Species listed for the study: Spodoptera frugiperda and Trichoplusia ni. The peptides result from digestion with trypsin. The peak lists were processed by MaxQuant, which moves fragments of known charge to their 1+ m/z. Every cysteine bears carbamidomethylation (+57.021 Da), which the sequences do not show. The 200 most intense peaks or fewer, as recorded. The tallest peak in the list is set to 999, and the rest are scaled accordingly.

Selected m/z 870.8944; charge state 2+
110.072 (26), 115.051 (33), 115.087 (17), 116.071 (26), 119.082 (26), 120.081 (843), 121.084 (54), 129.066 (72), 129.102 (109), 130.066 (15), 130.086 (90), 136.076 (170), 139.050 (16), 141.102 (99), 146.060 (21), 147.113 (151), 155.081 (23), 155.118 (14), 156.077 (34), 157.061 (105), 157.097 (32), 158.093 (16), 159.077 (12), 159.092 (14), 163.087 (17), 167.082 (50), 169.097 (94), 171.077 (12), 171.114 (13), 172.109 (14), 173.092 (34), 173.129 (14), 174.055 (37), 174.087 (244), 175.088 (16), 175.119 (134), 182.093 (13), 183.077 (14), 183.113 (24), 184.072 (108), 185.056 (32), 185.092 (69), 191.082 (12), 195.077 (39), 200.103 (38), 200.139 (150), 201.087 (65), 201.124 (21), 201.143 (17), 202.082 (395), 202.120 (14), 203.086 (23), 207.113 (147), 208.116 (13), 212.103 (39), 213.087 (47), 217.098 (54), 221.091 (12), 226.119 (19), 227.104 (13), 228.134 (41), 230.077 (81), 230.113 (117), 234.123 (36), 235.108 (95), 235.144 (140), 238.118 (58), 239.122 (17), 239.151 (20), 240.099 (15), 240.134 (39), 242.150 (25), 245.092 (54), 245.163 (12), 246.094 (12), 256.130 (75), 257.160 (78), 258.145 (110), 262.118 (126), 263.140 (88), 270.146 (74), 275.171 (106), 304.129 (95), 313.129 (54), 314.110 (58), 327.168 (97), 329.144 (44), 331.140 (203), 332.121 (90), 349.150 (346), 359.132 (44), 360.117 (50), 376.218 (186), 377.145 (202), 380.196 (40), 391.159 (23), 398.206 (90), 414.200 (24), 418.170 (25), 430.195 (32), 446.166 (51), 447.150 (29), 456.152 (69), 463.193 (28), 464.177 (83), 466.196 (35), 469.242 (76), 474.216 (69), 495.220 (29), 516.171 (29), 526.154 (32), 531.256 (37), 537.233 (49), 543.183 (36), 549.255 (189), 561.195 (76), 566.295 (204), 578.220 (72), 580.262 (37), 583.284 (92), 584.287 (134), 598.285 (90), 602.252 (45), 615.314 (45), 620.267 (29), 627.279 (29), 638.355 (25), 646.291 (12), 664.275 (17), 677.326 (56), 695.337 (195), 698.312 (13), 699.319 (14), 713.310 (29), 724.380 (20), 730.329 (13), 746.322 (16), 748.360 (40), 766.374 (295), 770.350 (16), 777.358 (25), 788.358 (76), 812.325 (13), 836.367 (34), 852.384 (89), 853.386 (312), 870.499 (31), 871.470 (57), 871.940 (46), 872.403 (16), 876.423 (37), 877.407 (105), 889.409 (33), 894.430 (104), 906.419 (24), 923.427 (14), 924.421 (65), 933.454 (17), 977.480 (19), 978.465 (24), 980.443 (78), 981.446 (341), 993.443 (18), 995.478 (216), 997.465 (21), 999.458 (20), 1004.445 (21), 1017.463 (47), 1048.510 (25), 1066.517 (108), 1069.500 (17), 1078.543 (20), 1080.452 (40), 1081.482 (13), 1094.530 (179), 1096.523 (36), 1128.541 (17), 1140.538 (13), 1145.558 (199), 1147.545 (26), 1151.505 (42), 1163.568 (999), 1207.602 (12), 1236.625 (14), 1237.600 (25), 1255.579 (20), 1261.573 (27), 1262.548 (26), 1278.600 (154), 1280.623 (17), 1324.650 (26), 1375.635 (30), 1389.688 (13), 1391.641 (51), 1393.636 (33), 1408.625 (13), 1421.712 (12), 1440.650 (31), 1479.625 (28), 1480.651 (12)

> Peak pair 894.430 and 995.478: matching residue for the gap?
Spacing 101.048 -> threonine (T), residue mass 101.048.

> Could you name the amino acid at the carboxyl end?
Lysine, written K.

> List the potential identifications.
NSFNDPATQAEW(+3.99)TQK
Estimated confidence: probable

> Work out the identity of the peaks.
mz,ion
120.08,F immonium
121.08,F immonium isotope
129.10,y(1)-H2O
130.09,y(1)-NH3
141.10,int(PA-CO)
147.11,y(1)
155.08,int(AT-H2O)
159.09,W immonium
169.10,int(PA)
172.11,int(QA-CO)
173.09,int(AT)
174.09,a(2)
175.09,a(2) isotope
183.08,int(AE-H2O)
184.07,b(2)-H2O
185.06,b(2)-NH3
185.09,int(DP-CO)
200.10,int(QA)
201.09,int(AE)
202.08,b(2)
202.12,int(TQ-CO)
203.09,b(2) isotope
207.11,int(SF-CO)
208.12,int(SF-CO) isotope
212.10,int(TQ-H2O)
213.09,int(DP)
217.10,int(SF-H2O)
230.08,int(ND)
230.11,int(TQ)
234.12,int(FN-CO)
235.11,int(SF)
257.16,y(2)-H2O
258.15,y(2)-NH3
262.12,int(FN)
270.15,int(PAT)
275.17,y(2)
329.14,int(QAE)
331.14,b(3)-H2O
332.12,b(3)-NH3
349.15,b(3)
376.22,y(3)
377.15,int(FND)
391.16,int(AEW(+3.99))
398.21,int(PATQ)
430.20,int(TQAE)
446.17,b(4)-NH3
463.19,b(4)
464.18,int(SFND)
469.24,int(PATQA)
561.20,b(5)-NH3
566.30,y(4)
578.22,b(5)
598.29,int(PATQAE)
677.33,y(5)-H2O
695.34,y(5)
748.36,y(6)-H2O
766.37,y(6)
770.35,y(13)++
876.42,y(7)-H2O
877.41,y(7)-NH3
894.43,y(7)
995.48,y(8)
1048.51,y(9)-H2O
1066.52,y(9)
1145.56,y(10)-H2O
1163.57,y(10)
1261.57,y(11)-NH3
1278.60,y(11)

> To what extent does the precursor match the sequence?
-0.5 ppm, based on a calculated m/z of 870.8948.